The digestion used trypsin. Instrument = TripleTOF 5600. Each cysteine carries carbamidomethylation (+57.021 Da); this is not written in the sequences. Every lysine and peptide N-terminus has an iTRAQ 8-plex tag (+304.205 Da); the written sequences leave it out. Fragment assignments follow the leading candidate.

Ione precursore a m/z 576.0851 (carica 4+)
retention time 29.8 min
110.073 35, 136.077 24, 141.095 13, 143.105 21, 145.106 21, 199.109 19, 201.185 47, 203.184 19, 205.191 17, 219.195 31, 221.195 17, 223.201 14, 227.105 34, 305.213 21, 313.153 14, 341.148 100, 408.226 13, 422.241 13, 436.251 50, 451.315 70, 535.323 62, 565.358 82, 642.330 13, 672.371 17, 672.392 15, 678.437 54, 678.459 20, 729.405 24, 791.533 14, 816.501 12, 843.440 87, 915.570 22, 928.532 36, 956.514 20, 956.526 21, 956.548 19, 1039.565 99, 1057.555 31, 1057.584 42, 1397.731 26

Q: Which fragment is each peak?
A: 451.315 = y1; 565.358 = y2; 678.437 = y3; 791.533 = y4; 436.251 = b1; 535.323 = b2; 672.371 = b3; 729.405 = b4; 843.440 = b5; 956.526 = b6; 1057.584 = b7; 642.330 = b9++; 1397.731 = b10; 1039.565 = b7-H2O; 928.532 = a6; 199.109 = int. TP; 110.073 = imm. H; 305.213 = intact tag

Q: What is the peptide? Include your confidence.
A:
- MVHGNITPENIILNK - 0.99

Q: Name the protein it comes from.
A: Protein kinase domain-containing protein (SCYL2, A0ABI7ZL59), residues 174 to 188.

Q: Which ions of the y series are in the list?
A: y1, y2, y3 and y4.

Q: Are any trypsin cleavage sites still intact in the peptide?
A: None.